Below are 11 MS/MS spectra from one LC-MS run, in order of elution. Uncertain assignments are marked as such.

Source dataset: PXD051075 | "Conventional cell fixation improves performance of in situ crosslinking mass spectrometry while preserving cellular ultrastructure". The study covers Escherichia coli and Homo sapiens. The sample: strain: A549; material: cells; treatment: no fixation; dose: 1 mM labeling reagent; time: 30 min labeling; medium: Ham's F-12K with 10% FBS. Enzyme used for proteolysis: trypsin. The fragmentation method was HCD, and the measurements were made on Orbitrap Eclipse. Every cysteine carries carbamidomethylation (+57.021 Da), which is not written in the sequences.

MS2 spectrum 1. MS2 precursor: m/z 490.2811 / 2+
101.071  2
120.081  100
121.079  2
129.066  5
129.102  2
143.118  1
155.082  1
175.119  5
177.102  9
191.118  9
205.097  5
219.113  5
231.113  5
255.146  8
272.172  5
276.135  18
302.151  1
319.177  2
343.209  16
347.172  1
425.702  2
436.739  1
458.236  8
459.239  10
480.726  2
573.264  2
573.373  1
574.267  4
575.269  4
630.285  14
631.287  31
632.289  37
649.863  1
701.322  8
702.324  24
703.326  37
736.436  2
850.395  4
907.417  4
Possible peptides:
* DKYK(+56.03)TLR [35%]
Labelled peaks: 175.119 [y1], 573.373 [y4], 736.436 [y5]

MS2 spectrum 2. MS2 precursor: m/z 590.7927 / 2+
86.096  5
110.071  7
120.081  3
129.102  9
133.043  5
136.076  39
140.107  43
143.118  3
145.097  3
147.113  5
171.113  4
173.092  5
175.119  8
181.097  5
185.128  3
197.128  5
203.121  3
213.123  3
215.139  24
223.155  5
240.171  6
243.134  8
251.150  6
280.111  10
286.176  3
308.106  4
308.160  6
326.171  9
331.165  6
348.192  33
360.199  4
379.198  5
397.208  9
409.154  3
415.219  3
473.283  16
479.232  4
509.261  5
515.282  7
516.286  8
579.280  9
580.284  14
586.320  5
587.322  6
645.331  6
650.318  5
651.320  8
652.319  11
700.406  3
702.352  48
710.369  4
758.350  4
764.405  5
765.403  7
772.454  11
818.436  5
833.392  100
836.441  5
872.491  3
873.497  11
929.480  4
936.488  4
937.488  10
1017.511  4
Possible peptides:
* YK(+56.03)MGGDIANR [90%]
Labelled peaks: 175.119 [y1], 360.199 [y3], 473.283 [y4], 645.331 [y6], 702.352 [y7], 833.392 [y8], 1017.511 [y9], 509.261 [y9++], 348.192 [b2], 479.232 [b3], 331.165 [b2-NH3], 185.128 [internal IA], 86.096 [Imm-L/I], 136.076 [Imm-Y]

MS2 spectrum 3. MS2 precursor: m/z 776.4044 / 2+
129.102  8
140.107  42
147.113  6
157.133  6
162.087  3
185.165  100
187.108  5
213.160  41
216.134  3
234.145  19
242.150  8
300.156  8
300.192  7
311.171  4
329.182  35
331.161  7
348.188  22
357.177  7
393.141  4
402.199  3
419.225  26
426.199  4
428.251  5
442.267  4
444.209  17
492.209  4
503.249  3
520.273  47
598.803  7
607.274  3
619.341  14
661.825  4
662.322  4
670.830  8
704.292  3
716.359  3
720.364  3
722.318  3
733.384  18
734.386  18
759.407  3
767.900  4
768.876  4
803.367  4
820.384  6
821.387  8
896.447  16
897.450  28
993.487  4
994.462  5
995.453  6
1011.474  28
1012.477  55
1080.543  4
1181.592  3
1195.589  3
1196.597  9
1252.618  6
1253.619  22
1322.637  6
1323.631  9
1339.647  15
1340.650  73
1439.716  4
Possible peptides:
* IVSGK(+56.03)DYNVTANSK [90%]
Labelled peaks: 147.113 [y1], 234.145 [y2], 348.188 [y3], 419.225 [y4], 520.273 [y5], 619.341 [y6], 733.384 [y7], 896.447 [y8], 1011.474 [y9], 1195.589 [y10], 1252.618 [y11], 1339.647 [y12], 213.160 [b2], 300.192 [b3], 129.102 [y1-H2O], 216.134 [y2-H2O], 331.161 [y3-NH3], 402.199 [y4-NH3], 503.249 [y5-NH3], 716.359 [y7-NH3], 185.165 [a2], 187.108 [internal VS], 242.150 [internal GK(+56.03)], 300.156 [internal K(+56.03)D], 311.171 [internal SGK(+56.03)-H2O], 329.182 [internal SGK(+56.03)], 357.177 [internal GK(+56.03)D], 393.141 [internal DYN], 428.251 [internal VSGK(+56.03)], 444.209 [internal SGK(+56.03)D], 492.209 [internal DYNV]

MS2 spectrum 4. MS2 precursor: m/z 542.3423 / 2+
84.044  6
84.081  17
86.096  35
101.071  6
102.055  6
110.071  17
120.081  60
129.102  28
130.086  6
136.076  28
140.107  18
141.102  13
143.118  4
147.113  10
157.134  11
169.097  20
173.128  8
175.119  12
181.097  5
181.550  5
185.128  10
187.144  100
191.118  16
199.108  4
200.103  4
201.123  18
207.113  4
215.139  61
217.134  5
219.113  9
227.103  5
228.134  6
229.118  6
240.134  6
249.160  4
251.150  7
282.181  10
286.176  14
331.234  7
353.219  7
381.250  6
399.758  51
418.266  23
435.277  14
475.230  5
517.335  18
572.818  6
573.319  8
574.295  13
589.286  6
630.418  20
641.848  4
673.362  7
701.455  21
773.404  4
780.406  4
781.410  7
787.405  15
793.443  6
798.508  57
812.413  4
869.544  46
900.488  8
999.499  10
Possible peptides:
* TIAPALVSK(+56.03)K [90%]
Labelled peaks: 147.113 [y1], 331.234 [y2], 418.266 [y3], 517.335 [y4], 630.418 [y5], 701.455 [y6], 798.508 [y7], 399.758 [y7++], 869.544 [y8], 435.277 [y8++], 215.139 [b2], 286.176 [b3], 129.102 [y1-H2O], 130.086 [y1-NH3], 187.144 [a2], 141.102 [internal AP-CO], 157.134 [internal IA-CO], 169.097 [internal AP], 185.128 [internal IA], 240.134 [internal APA], 282.181 [internal IAP], 353.219 [internal IAPA], 381.250 [internal PALV], 84.081 [Imm-K-NH3], 86.096 [Imm-L/I]

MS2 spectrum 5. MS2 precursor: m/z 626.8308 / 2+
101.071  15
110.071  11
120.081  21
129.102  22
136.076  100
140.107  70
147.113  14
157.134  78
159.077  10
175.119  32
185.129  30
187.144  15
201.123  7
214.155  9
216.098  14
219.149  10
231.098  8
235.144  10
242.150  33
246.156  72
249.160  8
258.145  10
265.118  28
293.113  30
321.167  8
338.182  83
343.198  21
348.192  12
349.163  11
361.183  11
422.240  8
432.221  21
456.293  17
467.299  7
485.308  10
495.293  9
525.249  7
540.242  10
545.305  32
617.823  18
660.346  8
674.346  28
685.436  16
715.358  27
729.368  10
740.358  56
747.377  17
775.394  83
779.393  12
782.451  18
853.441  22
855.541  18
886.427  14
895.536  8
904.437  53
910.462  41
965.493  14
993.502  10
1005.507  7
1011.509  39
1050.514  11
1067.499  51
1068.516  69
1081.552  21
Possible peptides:
* K(+56.03)GTGLLSSDYR [75%]
* (+56.03)-KGTGLLSSDYR [10%]
Same sequence; the site is what is uncertain.
Labelled peaks, assuming the first: 175.119 [y1], 338.182 [y2], 540.242 [y4], 740.358 [y6], 853.441 [y7], 910.462 [y8], 1011.509 [y9], 242.150 [b2], 343.198 [b3], 993.502 [y9-H2O], 1050.514 [y10-H2O], 495.293 [b5-H2O], 157.134 [a1], 214.155 [a2], 617.823 [prec-H2O++], 159.077 [internal GT], 201.123 [internal LS], 216.098 [internal GTG], 136.076 [Imm-Y]

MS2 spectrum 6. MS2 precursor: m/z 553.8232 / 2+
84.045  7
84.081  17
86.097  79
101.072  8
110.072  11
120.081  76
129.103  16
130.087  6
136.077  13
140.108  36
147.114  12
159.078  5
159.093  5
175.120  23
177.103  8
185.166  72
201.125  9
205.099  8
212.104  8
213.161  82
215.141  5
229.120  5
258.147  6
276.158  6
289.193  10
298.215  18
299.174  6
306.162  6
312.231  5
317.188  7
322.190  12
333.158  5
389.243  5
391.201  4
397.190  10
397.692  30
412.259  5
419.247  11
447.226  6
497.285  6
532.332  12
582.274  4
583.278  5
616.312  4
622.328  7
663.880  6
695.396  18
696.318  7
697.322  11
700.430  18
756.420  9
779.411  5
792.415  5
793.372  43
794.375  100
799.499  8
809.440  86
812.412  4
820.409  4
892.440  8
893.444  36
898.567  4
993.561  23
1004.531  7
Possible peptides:
* IK(+56.03)NYILMR [90%]
Labelled peaks: 175.120 [y1], 306.162 [y2], 419.247 [y3], 532.332 [y4], 695.396 [y5], 809.440 [y6], 993.561 [y7], 497.285 [y7++], 298.215 [b2], 412.259 [b3], 792.415 [y6-NH3], 391.201 [internal NYI], 86.097 [Imm-L/I], 136.077 [Imm-Y]

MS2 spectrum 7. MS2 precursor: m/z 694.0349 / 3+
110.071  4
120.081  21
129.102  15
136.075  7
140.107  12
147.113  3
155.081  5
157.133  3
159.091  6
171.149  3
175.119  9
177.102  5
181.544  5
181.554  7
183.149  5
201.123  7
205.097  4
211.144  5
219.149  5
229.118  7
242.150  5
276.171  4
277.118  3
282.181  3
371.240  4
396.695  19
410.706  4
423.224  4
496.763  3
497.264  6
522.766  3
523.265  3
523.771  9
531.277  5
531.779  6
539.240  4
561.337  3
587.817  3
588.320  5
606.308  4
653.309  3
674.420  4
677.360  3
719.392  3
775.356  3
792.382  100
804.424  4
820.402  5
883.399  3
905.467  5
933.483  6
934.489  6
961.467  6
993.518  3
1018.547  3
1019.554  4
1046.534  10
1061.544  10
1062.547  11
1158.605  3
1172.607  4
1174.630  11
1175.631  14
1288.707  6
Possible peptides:
* FKMDNK(+56.03)LQLIPGVCGFR isolated at M+1 [75%]
Labelled peaks: 175.119 [y1], 539.240 [y4], 792.382 [y7], 396.695 [y7++], 905.467 [y8], 1018.547 [y9], 276.171 [b2], 820.402 [b6], 410.706 [b6++], 933.483 [b7], 1061.544 [b8], 531.277 [b8++], 1174.630 [b9], 587.817 [b9++], 775.356 [y7-NH3], 522.766 [b8-NH3++], 155.081 [internal PG], 177.102 [internal GF-CO], 183.149 [internal IP-CO], 205.097 [internal GF], 211.144 [internal IP], 242.150 [internal LQ], 120.081 [Imm-F], 523.265 [b8-NH3++ M+1], 531.779 [b8++ M+1], 588.320 [b9++ M+1], 934.489 [b7 M+1], 1019.554 [y9 M+1], 1062.547 [b8 M+1], 1175.631 [b9 M+1]

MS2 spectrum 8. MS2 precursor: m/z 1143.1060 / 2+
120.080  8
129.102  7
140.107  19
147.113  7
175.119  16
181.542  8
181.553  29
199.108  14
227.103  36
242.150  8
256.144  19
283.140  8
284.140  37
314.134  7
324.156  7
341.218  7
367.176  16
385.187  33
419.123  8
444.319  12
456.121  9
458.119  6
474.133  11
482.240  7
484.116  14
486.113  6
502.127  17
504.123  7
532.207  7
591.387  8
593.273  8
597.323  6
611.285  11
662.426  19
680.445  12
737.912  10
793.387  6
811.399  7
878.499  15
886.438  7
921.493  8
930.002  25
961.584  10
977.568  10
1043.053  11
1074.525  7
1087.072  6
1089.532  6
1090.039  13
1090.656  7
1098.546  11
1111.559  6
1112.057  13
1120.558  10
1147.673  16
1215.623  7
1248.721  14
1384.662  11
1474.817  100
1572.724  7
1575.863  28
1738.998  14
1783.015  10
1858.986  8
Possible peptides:
* LSPEPWTPETGLVTDAFK(+56.03)LK [85%]
Labelled peaks: 147.113 [y1], 444.319 [y3], 591.387 [y4], 662.426 [y5], 878.499 [y7], 977.568 [y8], 1090.656 [y9], 1147.673 [y10], 1248.721 [y11], 1474.817 [y13], 737.912 [y13++], 1575.863 [y14], 1858.986 [y16], 930.002 [y16++], 1043.053 [y18++], 811.399 [b7], 129.102 [y1-H2O], 921.493 [y16-NH3++], 793.387 [b7-H2O], 314.134 [internal SPE], 324.156 [internal PEP], 367.176 [internal PWT-H2O], 385.187 [internal PWT], 482.240 [internal PWTP], 597.323 [internal PETGLV], 611.285 [internal PEPWT], 120.080 [Imm-F]

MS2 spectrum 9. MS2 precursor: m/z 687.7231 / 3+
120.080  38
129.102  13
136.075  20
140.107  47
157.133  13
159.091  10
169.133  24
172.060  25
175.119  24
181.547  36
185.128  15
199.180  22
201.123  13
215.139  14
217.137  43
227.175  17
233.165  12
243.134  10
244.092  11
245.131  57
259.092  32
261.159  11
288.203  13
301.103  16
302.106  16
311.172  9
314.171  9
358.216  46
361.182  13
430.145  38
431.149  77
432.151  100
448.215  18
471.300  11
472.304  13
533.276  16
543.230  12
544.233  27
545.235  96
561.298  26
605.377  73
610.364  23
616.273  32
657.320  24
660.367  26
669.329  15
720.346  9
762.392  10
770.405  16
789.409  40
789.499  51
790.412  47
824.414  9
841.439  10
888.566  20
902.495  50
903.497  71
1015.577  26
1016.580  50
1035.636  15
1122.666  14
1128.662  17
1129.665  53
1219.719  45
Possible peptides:
* LAETQNIAPSFVK(+56.03)GFLLR isolated at M+1 [90%]
Labelled peaks: 175.119 [y1], 288.203 [y2], 605.377 [y5], 789.499 [y6], 888.566 [y7], 1035.636 [y8], 1122.666 [y9], 1219.719 [y10], 610.364 [y10++], 185.128 [b2], 314.171 [b3], 657.320 [b6], 770.405 [b7], 841.439 [b8], 824.414 [b8-NH3], 157.133 [a2], 120.080 [Imm-F]

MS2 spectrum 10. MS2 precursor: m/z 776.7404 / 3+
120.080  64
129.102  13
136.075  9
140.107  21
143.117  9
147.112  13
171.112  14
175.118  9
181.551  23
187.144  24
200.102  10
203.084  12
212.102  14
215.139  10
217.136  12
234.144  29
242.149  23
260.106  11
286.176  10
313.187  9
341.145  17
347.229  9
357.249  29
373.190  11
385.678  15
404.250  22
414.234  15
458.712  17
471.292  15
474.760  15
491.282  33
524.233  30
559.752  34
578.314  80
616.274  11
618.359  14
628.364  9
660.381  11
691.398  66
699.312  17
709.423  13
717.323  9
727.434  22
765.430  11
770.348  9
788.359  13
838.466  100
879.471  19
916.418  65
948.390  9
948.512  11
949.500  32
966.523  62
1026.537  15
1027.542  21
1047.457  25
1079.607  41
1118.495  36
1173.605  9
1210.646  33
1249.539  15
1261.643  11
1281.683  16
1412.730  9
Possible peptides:
* TITK(+56.03)QVPNESFFNFFNPLK isolated at M+1 [90%]
Labelled peaks: 147.112 [y1], 357.249 [y3], 471.292 [y4], 618.359 [y5], 765.430 [y6], 879.471 [y7], 1026.537 [y8], 1173.605 [y9], 215.139 [b2], 628.364 [b5], 727.434 [b6], 129.102 [y1-H2O], 709.423 [b6-H2O], 187.144 [a2], 120.080 [Imm-F], 1027.542 [y8 M+1]

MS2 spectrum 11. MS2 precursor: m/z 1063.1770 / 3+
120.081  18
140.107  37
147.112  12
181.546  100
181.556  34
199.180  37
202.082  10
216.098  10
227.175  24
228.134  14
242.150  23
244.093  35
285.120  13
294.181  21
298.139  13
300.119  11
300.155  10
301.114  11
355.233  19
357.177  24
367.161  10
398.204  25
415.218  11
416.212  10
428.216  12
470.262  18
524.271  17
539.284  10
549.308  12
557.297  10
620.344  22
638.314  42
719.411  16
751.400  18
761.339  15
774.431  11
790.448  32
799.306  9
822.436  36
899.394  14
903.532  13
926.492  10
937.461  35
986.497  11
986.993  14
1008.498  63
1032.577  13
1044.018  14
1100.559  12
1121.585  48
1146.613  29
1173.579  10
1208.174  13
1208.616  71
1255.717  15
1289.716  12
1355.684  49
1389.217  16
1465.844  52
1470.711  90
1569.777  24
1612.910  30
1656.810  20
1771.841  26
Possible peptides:
* GQDMETEAHQNK(+56.03)LEEMINELAVAMTAVK isolated at M+1 [40%]
Labelled peaks: 147.112 [y1], 549.308 [y5], 620.344 [y6], 719.411 [y7], 790.448 [y8], 903.532 [y9], 1032.577 [y10], 1146.613 [y11], 301.114 [b3], 761.339 [b13-NH3++]